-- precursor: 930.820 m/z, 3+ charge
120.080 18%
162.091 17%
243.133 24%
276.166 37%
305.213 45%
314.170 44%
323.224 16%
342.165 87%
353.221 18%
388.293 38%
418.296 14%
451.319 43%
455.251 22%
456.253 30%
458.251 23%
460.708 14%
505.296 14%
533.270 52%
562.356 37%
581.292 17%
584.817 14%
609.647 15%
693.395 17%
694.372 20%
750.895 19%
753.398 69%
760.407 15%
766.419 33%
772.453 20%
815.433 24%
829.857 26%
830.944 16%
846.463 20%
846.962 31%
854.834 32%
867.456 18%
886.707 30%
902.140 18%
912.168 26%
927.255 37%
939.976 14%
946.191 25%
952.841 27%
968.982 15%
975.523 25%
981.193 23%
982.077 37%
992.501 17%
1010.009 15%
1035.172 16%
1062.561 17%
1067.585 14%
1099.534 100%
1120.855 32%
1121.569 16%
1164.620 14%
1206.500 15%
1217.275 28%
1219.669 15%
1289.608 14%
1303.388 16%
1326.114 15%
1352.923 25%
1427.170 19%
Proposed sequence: (ac)-ADLLGSILSSMEK(tmtpro)PPSLGDQETR [90%]
Mods: acetylation on the N-terminus and a TMTpro tag on K13
Intensity explained: 33%
Bonds covered: 8 of 22
Organism: Homo sapiens
Observed mass: 2789.438 Da
Residues the ladder does not order: A1-L3, G5-S9, S10-M11, P14-D19, Q20-E21, T22-R23
Fragment assignments: 276.17 is y2; 533.27 is y4; 1099.53 is y10; 766.42 is y11^2; 830.94 is y12^2; 939.98 is y14^2; 342.17 is b3; 455.25 is b4; 846.46 is b13^2; 581.29 is b6-H2O; 694.37 is b7-H2O; 314.17 is a3; 693.40 is internal MEK(tmtpro); 305.21 is intact tag; 846.96 is b13^2 iso1

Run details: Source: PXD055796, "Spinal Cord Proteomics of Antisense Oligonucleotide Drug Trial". Species: Homo sapiens. Recorded for this sample: run type: fraction series; material: spinal cord tissue; extract: high-pH reversed-phase peptide fraction; fraction: 06. Peptides were generated by digestion with trypsin. Instrument used: Orbitrap Astral. Fragmentation used: HCD.